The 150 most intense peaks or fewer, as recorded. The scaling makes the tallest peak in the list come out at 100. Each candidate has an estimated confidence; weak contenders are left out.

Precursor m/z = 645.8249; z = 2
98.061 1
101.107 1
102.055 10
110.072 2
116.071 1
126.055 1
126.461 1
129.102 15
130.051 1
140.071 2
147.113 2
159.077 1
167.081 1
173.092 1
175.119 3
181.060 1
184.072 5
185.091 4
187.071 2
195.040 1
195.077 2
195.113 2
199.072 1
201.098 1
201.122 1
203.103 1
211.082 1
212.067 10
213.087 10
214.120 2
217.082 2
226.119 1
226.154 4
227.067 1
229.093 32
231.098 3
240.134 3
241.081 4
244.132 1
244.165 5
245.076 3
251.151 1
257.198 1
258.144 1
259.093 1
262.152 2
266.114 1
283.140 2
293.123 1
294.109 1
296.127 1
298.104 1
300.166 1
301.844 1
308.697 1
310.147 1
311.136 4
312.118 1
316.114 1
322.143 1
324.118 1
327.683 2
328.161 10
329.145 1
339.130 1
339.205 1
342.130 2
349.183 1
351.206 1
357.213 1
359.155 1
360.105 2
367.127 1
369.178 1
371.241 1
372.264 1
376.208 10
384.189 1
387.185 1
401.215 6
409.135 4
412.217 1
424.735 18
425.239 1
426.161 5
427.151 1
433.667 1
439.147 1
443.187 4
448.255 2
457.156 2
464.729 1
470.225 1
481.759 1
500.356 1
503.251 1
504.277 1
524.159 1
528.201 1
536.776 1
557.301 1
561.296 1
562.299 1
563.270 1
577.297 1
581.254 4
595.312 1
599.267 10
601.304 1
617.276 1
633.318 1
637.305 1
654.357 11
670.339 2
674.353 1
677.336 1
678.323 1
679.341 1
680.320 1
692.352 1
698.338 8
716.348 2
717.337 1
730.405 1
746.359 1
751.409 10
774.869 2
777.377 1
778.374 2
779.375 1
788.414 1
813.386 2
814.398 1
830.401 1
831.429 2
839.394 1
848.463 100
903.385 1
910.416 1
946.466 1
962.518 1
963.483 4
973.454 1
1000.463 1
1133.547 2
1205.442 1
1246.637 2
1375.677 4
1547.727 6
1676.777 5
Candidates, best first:
* NNVDPPPGVPER [0.99]
Formula: C55H87N17O19
Theoretical neutral mass: 1289.6364 Da
Mass error: -0.9 ppm
Matched intensity: 60%
Backbone bonds with an ion: 8 of 11
Observed mass: 1289.635 Da
Specificity: one end was not made by the enzyme
Fragment assignments: 102.055 imm E; 175.119 y1; 185.091 DP-CO internal; 195.113 PP internal; 201.098 a2; 211.082 b2-H2O; 212.067 b2-NH3; 213.087 DP internal; 214.120 NV internal; 229.093 b2; 300.166 a3; 310.147 b3-H2O; 311.136 b3-NH3; 327.683 y6++; 328.161 b3; 329.145 NVD internal; 351.206 PPGV internal; 376.208 y7++; 384.189 y3-NH3; 401.215 y3; 424.735 y8++; 425.239 y8++ isotope; 426.161 b4-NH3; 443.187 b4; 448.255 PPPGV internal; 557.301 y5; 577.297 PPGVPE internal; 654.357 y6; 751.409 y7; 831.429 y8-NH3; 848.463 y8; 946.466 y9-NH3; 963.483 y9

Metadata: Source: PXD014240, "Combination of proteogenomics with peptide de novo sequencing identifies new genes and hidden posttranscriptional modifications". Organism(s): Sordaria macrospora. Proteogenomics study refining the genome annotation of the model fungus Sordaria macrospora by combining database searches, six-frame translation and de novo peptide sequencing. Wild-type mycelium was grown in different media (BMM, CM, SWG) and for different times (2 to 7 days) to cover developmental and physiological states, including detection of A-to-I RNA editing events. Experimental condition: strain: R19027 (wild type); genotype: wild type; genome: PRJNA391581; material: mycelium; time: 7 days; medium: BMM liquid medium; method: trypsin digestion, pH 8. Enzyme used for proteolysis: trypsin.